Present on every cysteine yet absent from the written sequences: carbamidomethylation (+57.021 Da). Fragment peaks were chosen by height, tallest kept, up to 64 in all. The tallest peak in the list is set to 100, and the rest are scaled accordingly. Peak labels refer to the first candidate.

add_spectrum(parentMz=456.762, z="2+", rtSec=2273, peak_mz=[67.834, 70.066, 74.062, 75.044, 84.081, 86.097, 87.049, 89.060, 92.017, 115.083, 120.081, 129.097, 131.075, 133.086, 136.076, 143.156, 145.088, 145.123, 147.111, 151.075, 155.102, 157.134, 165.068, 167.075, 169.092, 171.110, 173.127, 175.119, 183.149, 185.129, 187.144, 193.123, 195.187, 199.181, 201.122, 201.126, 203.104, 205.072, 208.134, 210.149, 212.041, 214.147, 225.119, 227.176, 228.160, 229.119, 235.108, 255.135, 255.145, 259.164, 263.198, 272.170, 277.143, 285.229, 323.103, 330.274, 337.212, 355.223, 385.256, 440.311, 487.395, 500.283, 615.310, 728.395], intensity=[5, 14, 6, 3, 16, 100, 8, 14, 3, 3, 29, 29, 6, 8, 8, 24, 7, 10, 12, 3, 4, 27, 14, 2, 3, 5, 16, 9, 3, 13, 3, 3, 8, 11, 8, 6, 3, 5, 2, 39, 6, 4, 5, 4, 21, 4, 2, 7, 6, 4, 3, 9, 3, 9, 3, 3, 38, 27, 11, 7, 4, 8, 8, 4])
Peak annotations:
immonium L/I	86.097
a2+	157.134
immonium P	70.066
b2+	185.129
y3+	385.256
y1+	175.119
y2+	272.170
y5+	615.310
y4+	500.283
y2-NH3+	255.145
y6+	728.395
Proposed sequence: ALLDDIPR (confidence 99%)
PTMs: none | Theoretical neutral mass: 911.5076 Da | Matched intensity: 30% | Bonds covered: 6 of 7 | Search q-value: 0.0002

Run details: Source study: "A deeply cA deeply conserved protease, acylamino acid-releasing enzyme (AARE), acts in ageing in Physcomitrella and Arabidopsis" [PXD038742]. The sample: organism: Physcomitrella patens. Enzyme used for proteolysis: trypsin. Spectra from Q Exactive.